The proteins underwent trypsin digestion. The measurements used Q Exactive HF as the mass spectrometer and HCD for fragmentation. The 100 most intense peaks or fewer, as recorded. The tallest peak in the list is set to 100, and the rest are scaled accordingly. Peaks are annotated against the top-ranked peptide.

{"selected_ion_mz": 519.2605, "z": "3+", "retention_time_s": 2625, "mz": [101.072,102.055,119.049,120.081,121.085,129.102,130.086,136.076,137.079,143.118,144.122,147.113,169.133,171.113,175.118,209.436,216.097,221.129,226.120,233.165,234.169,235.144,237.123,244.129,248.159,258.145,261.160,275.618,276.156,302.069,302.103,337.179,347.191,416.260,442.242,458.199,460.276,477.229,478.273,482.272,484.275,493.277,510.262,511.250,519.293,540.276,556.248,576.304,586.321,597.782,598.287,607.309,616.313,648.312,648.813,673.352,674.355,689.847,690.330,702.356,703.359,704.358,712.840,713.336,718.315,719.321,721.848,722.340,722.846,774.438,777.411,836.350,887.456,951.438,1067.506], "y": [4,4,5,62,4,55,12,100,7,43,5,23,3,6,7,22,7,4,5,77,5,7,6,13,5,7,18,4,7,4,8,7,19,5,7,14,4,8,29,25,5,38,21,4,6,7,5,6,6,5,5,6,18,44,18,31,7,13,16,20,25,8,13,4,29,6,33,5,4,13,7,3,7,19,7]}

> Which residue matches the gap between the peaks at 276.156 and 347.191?
Observed difference: 71.035. Matching residue: alanine (A). Residue mass: 71.037.

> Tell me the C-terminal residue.
K, that is, lysine.

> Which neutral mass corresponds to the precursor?
That works out to 1554.760 Da: (m/z − 1.00728) × 3.

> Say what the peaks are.
233.165  a2
120.081  F immonium
129.102  y1-H2O
648.312  y11^2+
721.848  y12^2+
703.359  y6
147.113  y1
347.191  y3
951.438  y8
261.160  b2
648.813  y11^2+ isotope
616.313  y11-CH4SO^2+
712.840  y12-H2O^2+
689.847  y12-CH4SO^2+
130.086  y1-NH3
477.229  b4
704.358  y6 isotope
276.156  y2
258.145  y2-H2O
540.276  y9^2+
597.782  y10^2+
234.169  a2 isotope
598.287  y10^2+ isotope
713.336  y12-H2O^2+ isotope
102.055  E immonium
121.085  F immonium isotope
460.276  y4

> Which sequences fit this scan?
IFTDKTM[Oxidation]NEIAEK [0.99]